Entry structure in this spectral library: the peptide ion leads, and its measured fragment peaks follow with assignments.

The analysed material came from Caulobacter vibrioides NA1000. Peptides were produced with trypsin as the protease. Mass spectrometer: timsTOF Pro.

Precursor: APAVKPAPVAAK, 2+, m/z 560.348
  167.108:1
  228.172:2 [internal VK]
  240.122:2
  240.134:10 [b(3)+]
  250.150:1
  268.157:4
  268.166:5 [internal PAV]
  289.182:3
  307.214:2
  311.206:18 [a(4)+]
  318.200:1 [b(7)++]
  339.187:2
  339.202:19 [b(4)+]
  339.222:1
  353.221:2
  354.213:2
  365.215:2 [internal PAPV]
  367.730:2
  380.734:2
  388.255:2 [y(4)+]
  393.235:2
  396.263:9 [internal PAVK]
  402.259:3
  407.254:1 [b(9)-H2O++]
  416.257:1 [b(9)++]
  425.255:1
  451.778:3 [b(10)++]
  453.280:2
  465.322:1
  467.300:3 [b(5)+]
  473.298:1
  478.290:4 [b(11)-H2O++]
  485.307:16 [y(5)+]
  488.853:2
  493.310:6 [internal PAVKP]
  507.288:6
  516.816:1
  525.300:1
  542.826:1
  551.336:6 [precursor-H2O++]
  552.354:9
  556.342:1 [y(6)+]
  564.353:6 [b(6)+]
  578.333:2
  608.391:2
  609.411:1
  610.384:2
  635.388:9 [b(7)+]
  653.397:67 [y(7)+]
  661.397:2
  661.405:5
  663.417:4
  732.430:1 [b(8)+]
  764.467:3 [y(8)-NH3+]
  781.491:32 [y(8)+]
  806.493:3
  831.507:8 [b(9)+]
  880.558:11 [y(9)+]
  902.546:11 [b(10)+]
  951.594:8
  951.598:6 [y(10)+]
  1048.637:1
  1048.654:35 [y(11)+]
  1119.688:100 [precursor+]
Confidence in the match: 0.99

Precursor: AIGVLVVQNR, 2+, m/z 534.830
  228.054:2
  242.148:19 [b(3)+]
  256.162:2
  257.167:3
  270.181:13 [internal IGV]
  273.134:2
  289.160:5 [y(2)+]
  298.169:4
  298.178:2
  313.222:18 [a(4)+]
  321.246:2
  341.218:17 [b(4)+]
  351.696:2
  355.230:2
  358.164:2
  366.140:2
  369.244:2
  376.175:2
  383.159:4
  383.191:3
  394.193:2
  399.208:2 [y(3)-H2O+]
  400.158:3
  400.192:6 [y(3)-NH3+]
  417.219:14 [y(3)+]
  419.258:2
  426.242:3
  426.305:7 [a(5)+]
  437.304:2
  440.292:3
  450.231:2
  454.245:3
  454.300:3 [b(5)+]
  465.200:3
  471.263:3
  473.239:2
  482.764:2
  501.274:2
  504.302:6
  513.247:3
  513.768:2
  516.286:56 [y(4)+]
  517.309:2
  525.823:2 [precursor-H2O++]
  545.256:2
  553.325:2
  553.371:3 [b(6)+]
  557.314:3
  560.807:2
  582.490:3
  598.330:4 [y(5)-NH3+]
  615.356:53 [y(5)+]
  616.342:5
  618.360:2
  672.393:2
  706.289:2
  710.419:2
  728.442:98 [y(6)+]
  756.444:2
  827.467:2
  827.510:19 [y(7)+]
  884.498:2
  884.532:100 [y(8)+]
  885.485:2
Confidence in the match: 0.99

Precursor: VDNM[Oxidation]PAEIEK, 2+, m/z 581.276
  258.141:5 [y(2)-H2O+]
  262.085:5 [internal NM[Oxidation]]
  276.157:4 [y(2)+]
  285.119:4
  313.105:4
  327.040:4
  329.142:22 [b(3)+]
  331.154:4
  347.169:4
  372.175:4 [internal EIE]
  377.111:14 [internal DNM[Oxidation]]
  381.173:9
  384.185:7
  397.180:4
  400.621:4
  408.690:4 [y(7)-NH3++]
  417.208:5 [y(7)++]
  419.203:5
  442.133:3
  448.184:4 [a(4)+]
  454.168:4
  457.203:4
  458.170:4 [b(4)-H2O+]
  474.184:3
  476.179:12 [b(4)+]
  490.758:4
  499.744:4
  518.283:10 [y(4)+]
  524.248:4
  531.762:20
  550.769:9
  558.657:4
  558.717:4
  559.222:4
  561.254:4
  564.184:4
  564.263:7
  572.755:8
  572.768:10 [precursor-NH3++]
  572.838:4
  573.653:3
  589.318:14 [y(5)+]
  609.235:4
  613.263:4
  686.370:100 [y(6)+]
  729.301:4
  742.334:4
  758.876:4
  769.403:5
  801.343:3
  833.413:17 [y(7)+]
  849.400:9
  879.440:4
  883.452:5 [y(8)-CH4SO+]
  905.428:3
  947.445:12
  947.450:14 [y(8)+]
  998.479:6 [y(9)-CH4SO+]
  1045.458:6 [y(9)-NH3+]
  1062.476:14 [y(9)+]
  1074.459:4
  1079.523:35
  1097.545:36
  1161.544:33 [precursor+]
Confidence in the match: 0.99

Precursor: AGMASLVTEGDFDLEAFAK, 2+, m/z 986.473
  211.145:12
  217.081:12
  243.135:14
  311.168:18
  311.177:13
  314.200:27
  314.207:14 [internal LVT]
  331.145:22 [b(4)+]
  414.218:14
  418.178:59 [b(5)+]
  436.255:54 [y(4)+]
  442.212:40
  452.243:12
  454.217:12
  460.227:15
  468.229:20
  503.259:36
  513.249:81 [b(6)-H2O+]
  531.259:73 [b(6)+]
  554.330:48
  559.291:15
  565.300:15 [y(5)+]
  584.302:39
  588.305:14
  603.343:15
  612.314:51 [b(7)-H2O+]
  630.326:100 [b(7)+]
  632.349:12
  634.850:20
  646.349:13
  713.372:13 [b(8)-H2O+]
  732.379:13
  734.375:12
  743.381:17
  756.404:12
  793.396:18 [y(7)+]
  842.401:21 [b(9)-H2O+]
  856.473:17
  860.410:27 [b(9)+]
  882.481:12
  886.506:12
  913.483:17
  922.779:12
  988.794:18
  1006.011:21
  1007.035:13
  1033.542:25
  1055.509:13 [y(9)+]
  1061.898:13
  1086.608:16
  1099.631:14
  1105.042:18
  1112.529:89 [y(10)+]
  1161.614:17
  1241.568:33 [y(11)+]
  1342.608:39 [y(12)+]
  1343.618:43 [y(12)+ 13C]
  1441.699:21 [y(13)+]
  1442.679:25
  1953.942:58
  1953.952:66
  1968.130:31
  1971.014:91
  1971.927:100 [precursor+]
Confidence in the match: 0.99

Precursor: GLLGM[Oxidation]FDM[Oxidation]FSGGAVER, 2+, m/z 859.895
  285.202:3
  302.098:3
  313.225:4
  342.218:2
  412.129:3
  437.222:3
  457.227:3
  460.264:5
  506.247:2
  522.194:2
  536.304:2
  540.614:3
  588.314:12 [y(6)+]
  589.299:5
  590.294:3
  591.784:4
  608.227:2
  616.778:7
  631.189:4
  635.326:6 [b(6)+]
  648.788:3
  669.797:4
  675.345:11 [y(7)+]
  680.387:3
  686.809:4
  687.365:2
  689.784:3 [y(12)++]
  690.294:7
  714.181:4
  737.273:4
  776.850:4
  795.834:4
  803.361:4
  824.409:3
  827.896:6
  850.890:2 [precursor-H2O++]
  851.896:5
  852.314:3
  857.180:3
  861.873:3
  897.391:2 [b(8)+]
  944.500:3
  955.408:3
  957.803:2
  969.450:5 [y(9)+]
  1033.482:2
  1034.470:3
  1044.446:2 [b(9)+]
  1045.467:4
  1066.641:3
  1067.195:3
  1084.465:2 [y(10)+]
  1092.024:3
  1098.523:2
  1106.410:2
  1115.520:2
  1146.456:2
  1178.517:2
  1216.536:3
  1231.542:4 [y(11)+]
  1415.610:2 [b(14)+]
  1548.701:19 [y(14)+]
  1654.810:12
  1718.783:100
Confidence in the match: 0.99